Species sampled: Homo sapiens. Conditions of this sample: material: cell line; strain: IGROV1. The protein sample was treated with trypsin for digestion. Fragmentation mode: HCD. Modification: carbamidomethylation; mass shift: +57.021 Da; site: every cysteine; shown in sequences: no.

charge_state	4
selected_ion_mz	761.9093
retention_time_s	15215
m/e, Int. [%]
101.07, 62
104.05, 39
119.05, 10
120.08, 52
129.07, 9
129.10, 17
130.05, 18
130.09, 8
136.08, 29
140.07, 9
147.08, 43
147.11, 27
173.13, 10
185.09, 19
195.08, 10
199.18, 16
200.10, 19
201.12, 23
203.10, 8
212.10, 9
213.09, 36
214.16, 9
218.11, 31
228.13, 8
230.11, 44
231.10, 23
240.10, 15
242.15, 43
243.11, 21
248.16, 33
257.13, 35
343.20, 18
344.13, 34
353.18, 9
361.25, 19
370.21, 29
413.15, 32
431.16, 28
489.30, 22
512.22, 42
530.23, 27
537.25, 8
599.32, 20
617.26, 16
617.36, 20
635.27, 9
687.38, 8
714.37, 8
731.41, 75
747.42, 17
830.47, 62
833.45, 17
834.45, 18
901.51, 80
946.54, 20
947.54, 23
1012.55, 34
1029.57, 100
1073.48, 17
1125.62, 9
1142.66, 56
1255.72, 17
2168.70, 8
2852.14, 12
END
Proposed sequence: ETMSVSLNQTVTQLQQLLQAVNQQLTK with an M+1 precursor
Certainty: possible, 60%
Alternative assignments: ETMSVSLNQTVTQ(+0.98)LQQLLQAVNQQLTK, unlikely, 10%; ETMSVSLNQTVTQLQ(+0.98)QLLQAVNQQLTK, unlikely, 5%; anything else, unlikely, 25%
Neutral mass: 3043.608 Da (M+1 peak)
Annotated peaks, assuming the first: 147.11 = y1, 248.16 = y2, 361.25 = y3, 489.30 = y4, 617.36 = y5, 731.41 = y6, 830.47 = y7, 901.51 = y8, 1029.57 = y9, 1142.66 = y10, 1255.72 = y11, 231.10 = b2, 635.27 = b6, 129.10 = y1-H2O, 130.09 = y1-NH3, 714.37 = y6-NH3, 1012.55 = y9-NH3, 1125.62 = y10-NH3, 747.42 = y13-H2O(2+), 213.09 = b2-H2O, 344.13 = b3-H2O, 431.16 = b4-H2O, 530.23 = b5-H2O, 617.26 = b6-H2O, 1073.48 = b10-H2O, 203.10 = a2, 173.13 = internal-SL-CO, 200.10 = internal-QA, 201.12 = internal-SL, 212.10 = internal-QT-H2O, 214.16 = internal-QL-CO, 228.13 = internal-LN, 230.11 = internal-QT, 242.15 = internal-QL, 243.11 = internal-NQ, 257.13 = internal-QQ, 343.20 = internal-TQL, 370.21 = internal-QLQ, 101.07 = immonium Q, 104.05 = immonium M